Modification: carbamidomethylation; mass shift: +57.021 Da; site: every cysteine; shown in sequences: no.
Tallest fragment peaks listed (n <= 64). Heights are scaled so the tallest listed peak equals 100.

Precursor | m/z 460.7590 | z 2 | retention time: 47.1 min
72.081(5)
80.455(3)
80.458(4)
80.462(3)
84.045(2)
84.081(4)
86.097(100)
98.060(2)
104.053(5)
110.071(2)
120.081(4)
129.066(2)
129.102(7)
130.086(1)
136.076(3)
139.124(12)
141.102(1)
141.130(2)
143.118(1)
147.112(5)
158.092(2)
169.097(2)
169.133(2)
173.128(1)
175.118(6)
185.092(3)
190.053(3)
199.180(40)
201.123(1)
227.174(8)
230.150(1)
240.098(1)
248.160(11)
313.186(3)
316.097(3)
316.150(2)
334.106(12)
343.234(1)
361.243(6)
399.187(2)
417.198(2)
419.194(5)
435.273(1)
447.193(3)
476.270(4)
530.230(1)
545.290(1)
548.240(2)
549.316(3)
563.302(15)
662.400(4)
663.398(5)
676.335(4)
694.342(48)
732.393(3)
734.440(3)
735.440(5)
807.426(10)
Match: LLMSDLTK - firm, 99%
Explained intensity: 74%
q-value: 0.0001
Peak annotations: Imm-K-NH3 84.081; Imm-L/I 86.097; Imm-M 104.053; y1-H2O+ 129.102; y1-NH3+ 130.086; y1+ 147.112; a2+ 199.180; b2+ 227.174; y2-H2O+ 230.150; y2+ 248.160; internal MSD-H2O 316.097; internal SDL 316.150; internal MSD 334.106; y3-H2O+ 343.234; y3+ 361.243; internal SDLT 417.198; internal LMSD 447.193; y4+ 476.270; y5-H2O+ 545.290; y5+ 563.302; y6-H2O+ 676.335; y6+ 694.342; y7+ 807.426

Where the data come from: The sample analysed here came from Schistosoma mansoni. Reanalysis of shotgun proteomics data from dissected esophageal fragments of adult Schistosoma mansoni worms, aimed at characterising esophageal gland proteins (such as MEG proteins) as potential vaccine antigens. The original design compared esophageal fragments with the posterior male body as a reference proteome. Experimental condition: material: esophageal fragment of adult worm; time: adult, 45 days after mouse infection. Proteins were proteolysed with trypsin. Tandem mass spectra were obtained on Q Exactive HF.